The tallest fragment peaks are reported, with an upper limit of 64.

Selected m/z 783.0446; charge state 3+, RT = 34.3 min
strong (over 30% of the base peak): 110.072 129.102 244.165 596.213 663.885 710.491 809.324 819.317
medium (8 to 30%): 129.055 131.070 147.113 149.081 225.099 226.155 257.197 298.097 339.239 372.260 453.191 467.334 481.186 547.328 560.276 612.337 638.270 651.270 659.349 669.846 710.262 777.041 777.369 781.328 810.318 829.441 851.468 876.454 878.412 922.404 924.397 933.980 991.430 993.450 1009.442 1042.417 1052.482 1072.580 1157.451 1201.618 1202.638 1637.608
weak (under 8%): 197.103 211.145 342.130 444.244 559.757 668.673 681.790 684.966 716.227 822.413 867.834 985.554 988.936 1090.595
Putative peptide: C(+39.99)LSHDGGVLSHESC(+57.02)DPLKKPK
Probability: 70%
Next best: nothing close
Neutral mass: 2346.112 Da
Interpreted peaks:
m/z 147.113: y1
m/z 244.165: y2
m/z 372.260: y3
m/z 710.491: y6
m/z 985.554: y8
m/z 1072.580: y9
m/z 1201.618: y10
m/z 669.846: y11++
m/z 876.454: y16++
m/z 933.980: y17++
m/z 668.673: y18+++
m/z 481.186: b4
m/z 596.213: b5
m/z 710.262: b7
m/z 809.324: b8
m/z 922.404: b9
m/z 1009.442: b10
m/z 638.270: b12++
m/z 681.790: b13++
m/z 819.317: b15++
m/z 867.834: b16++
m/z 924.397: b17++
m/z 1052.482: b19++
m/z 129.102: y1-H2O
m/z 226.155: y2-H2O
m/z 991.430: b10-H2O
m/z 810.318: b15-H2O++
m/z 453.191: a4
m/z 781.328: a8
m/z 777.041: precursor-H2O+++
m/z 777.369: precursor-NH3+++
m/z 197.103: internal SH-CO
m/z 211.145: internal PL
m/z 225.099: internal SH
m/z 257.197: internal KK
m/z 339.239: internal PLK
m/z 467.334: internal PLKK
m/z 110.072: H immonium

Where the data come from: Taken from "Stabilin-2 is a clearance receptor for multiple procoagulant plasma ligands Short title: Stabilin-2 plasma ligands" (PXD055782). Source species: Homo sapiens. Conditions of this sample: material: cultured cells incubated with human plasma; treatment: human plasma and biotin (TurboID proximity labeling); extract: streptavidin pull-down of biotinylated proteins. enzyme=trypsin. Spectra were acquired by HCD fragmentation; the instrument was Q Exactive.